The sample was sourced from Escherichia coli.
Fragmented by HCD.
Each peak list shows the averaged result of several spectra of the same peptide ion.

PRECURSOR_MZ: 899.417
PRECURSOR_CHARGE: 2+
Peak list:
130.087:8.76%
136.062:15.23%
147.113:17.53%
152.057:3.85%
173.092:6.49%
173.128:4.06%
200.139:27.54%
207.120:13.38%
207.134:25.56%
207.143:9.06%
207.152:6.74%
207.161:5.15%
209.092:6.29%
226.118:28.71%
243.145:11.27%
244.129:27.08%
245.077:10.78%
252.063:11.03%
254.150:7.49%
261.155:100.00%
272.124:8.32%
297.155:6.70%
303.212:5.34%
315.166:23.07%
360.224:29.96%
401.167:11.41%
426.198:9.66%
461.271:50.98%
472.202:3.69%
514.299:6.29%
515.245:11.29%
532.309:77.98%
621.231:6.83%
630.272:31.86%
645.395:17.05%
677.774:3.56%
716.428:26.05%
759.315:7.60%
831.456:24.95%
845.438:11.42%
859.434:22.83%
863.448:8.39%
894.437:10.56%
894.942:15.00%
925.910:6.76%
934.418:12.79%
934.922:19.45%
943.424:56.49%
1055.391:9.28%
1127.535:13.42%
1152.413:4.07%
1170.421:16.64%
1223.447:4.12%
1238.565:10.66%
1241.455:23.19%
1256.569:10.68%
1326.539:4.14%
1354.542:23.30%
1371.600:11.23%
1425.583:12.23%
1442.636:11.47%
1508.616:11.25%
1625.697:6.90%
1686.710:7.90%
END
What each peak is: {"261.155": "y2", "630.272": "b6", "360.224": "y3", "200.139": "b2", "244.129": "y2-NH3", "315.166": "b3", "147.113": "y1", "515.245": "b5", "243.145": "y2-H2O", "426.198": "b4-H2O", "130.087": "y1-NH3", "759.315": "b7", "297.155": "b3-H2O", "514.299": "y5-H3PO4"}
Suggested sequence: AKDEADEKDAIAT(ph)VNK
Posterior probability: 99%
Modifications: phosphorylation on T13
Formula: C71H121N20O32P
Matched intensity: 30%
Bonds covered: 8 of 15
Protein's organism: Escherichia coli
Order not shown by the fragments: A1-K2, E4-A5, K8-T13